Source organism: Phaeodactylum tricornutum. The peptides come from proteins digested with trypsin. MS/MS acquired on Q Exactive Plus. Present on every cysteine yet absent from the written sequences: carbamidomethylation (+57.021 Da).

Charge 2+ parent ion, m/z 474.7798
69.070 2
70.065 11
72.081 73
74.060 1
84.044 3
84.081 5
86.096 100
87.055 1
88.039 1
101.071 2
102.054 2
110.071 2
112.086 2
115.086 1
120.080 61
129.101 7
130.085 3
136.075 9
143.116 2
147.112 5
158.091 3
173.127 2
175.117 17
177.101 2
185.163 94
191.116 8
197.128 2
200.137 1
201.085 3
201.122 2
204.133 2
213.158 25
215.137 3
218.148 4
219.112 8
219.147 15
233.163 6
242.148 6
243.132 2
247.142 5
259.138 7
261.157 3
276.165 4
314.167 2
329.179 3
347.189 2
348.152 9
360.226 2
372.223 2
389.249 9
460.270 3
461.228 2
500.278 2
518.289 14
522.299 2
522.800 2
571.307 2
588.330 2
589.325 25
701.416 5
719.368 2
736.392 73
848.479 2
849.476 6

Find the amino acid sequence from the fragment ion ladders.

The uncharged mass of the precursor at m/z 474.7798 (2+) is 947.545 Da.

y series, read from the C-terminus, beginning at water plus a proton (19.018):
y1 175.117: +156.099 = R
y2 276.165: +101.048 = T
y3 389.249: +113.084 = L/I
y4 518.289: +129.040 = E
y5 589.325: +71.036 = A
y6 736.392: +147.067 = F
y7 849.476: +113.084 = L/I
Difference between MH+ and the last y ion: 99.08 = V

b series, read from the N-terminus, starting from a proton (1.007):
b2 213.158: +212.151 = possibly L/I + V (order not shown)
b3 360.226: +147.068 = F

Record: peptide VIFAEITR, matched; mass 947.544 Da, calculated. The mass differences alone cannot distinguish L from I.

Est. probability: 0.99
Ions assigned:
y1+ 175.12
y2+ 276.17
y3+ 389.25
y4+ 518.29
y5+ 589.33
y6+ 736.39
y7+ 849.48
b2+ 213.16
b3+ 360.23
y1-NH3+ 158.09
y2-NH3+ 259.14
y3-NH3+ 372.22
y4-H2O+ 500.28
y6-NH3+ 719.37
a2+ 185.16
internal FA-CO 191.12
internal IT-H2O 197.13
internal AE 201.09
internal IT 215.14
internal FA 219.11
internal IF-CO 233.16
internal EI 243.13
internal IF 261.16
internal AEI 314.17
internal FAE 348.15
immonium V 72.08
immonium T 74.06
immonium E-H2O 84.04
immonium L/I 86.10
immonium E 102.05
immonium R-NH3 112.09
immonium F 120.08